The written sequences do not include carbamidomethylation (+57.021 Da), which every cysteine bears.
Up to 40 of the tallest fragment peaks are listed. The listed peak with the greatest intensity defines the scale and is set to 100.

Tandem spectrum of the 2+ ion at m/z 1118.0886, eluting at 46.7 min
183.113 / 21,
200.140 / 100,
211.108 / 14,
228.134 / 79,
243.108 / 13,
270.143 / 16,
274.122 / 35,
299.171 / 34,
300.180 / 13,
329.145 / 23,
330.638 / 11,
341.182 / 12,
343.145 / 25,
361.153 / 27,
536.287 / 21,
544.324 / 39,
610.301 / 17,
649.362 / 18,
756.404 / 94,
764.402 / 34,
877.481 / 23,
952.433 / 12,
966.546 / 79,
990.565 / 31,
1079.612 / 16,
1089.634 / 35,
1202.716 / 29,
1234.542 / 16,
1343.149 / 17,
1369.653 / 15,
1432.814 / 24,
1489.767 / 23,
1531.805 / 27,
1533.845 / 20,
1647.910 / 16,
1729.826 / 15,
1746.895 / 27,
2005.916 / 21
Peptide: LCSINNTTEIVILDLFNQK
Chance of being right: 99%
Calculated monoisotopic mass: 2234.1617 Da; Precursor mass error: +0.4 ppm; Matched intensity: 31%; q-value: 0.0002; Order taken from the database: L1-C2, I4-N5, T8-E9, F16-K19
Peak labels: y9 (1089.634) | b2 (274.122) | y6 (764.402) | y8 (990.565) | y10 (1202.716) | b3 (361.153) | b3-H2O (343.145) | y12 (1432.814) | y7 (877.481) | y4 (536.287) | y13 (1533.845) | y5 (649.362) | y14 (1647.910)
Looks chimeric with: NLAQELSNSFLEMQNTYDSSLPIPDHFIK, 3+, precursor 1117.88. Ions: b2 (228.134) | b3 (299.171) | y4 (544.324) | y6 (756.404) | y8 (966.546)

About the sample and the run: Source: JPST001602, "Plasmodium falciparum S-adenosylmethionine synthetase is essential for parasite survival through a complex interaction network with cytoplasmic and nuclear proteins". The proteins were cleaved with trypsin. Fragmentation used: HCD.